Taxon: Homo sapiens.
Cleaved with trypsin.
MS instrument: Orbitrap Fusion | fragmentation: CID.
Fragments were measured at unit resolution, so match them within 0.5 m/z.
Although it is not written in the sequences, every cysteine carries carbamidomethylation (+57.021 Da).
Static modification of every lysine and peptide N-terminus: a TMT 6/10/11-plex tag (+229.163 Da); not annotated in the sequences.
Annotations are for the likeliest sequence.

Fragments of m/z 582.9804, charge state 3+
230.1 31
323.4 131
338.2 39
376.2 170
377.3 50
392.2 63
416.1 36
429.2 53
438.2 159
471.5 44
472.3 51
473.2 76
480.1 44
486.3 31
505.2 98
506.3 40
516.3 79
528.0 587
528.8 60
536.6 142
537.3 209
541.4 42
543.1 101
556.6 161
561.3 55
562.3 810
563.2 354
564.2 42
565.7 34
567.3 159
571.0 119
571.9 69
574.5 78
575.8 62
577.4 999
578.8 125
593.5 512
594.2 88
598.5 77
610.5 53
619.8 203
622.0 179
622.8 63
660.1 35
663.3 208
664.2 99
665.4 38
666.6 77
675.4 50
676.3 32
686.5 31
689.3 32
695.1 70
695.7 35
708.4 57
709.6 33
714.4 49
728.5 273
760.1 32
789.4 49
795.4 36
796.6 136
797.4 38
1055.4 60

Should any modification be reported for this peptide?
Modifications to report: none.

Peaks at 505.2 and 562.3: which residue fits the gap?
The residue mass of glycine (G) is 57.0, which matches the gap of 57.1.

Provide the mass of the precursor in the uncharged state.
Using (m/z − 1.00728) × 3, the mass is 1745.919 Da.

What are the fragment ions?
376.2  y1
377.3  y1 M+1
429.2  b5 2+
505.2  y2
506.3  y2 M+1
528.0  b7-H2O 2+
536.6  b7 2+
543.1  y8 2+
562.3  y3
563.2  y3 M+1
577.4  parent-H2O 3+
593.5  b8 2+
622.0  b9 2+
622.8  y9 2+
663.3  b3
664.2  b3 M+1
675.4  y4

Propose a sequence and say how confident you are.
CICPPNTIGEK
Estimated probability: 99%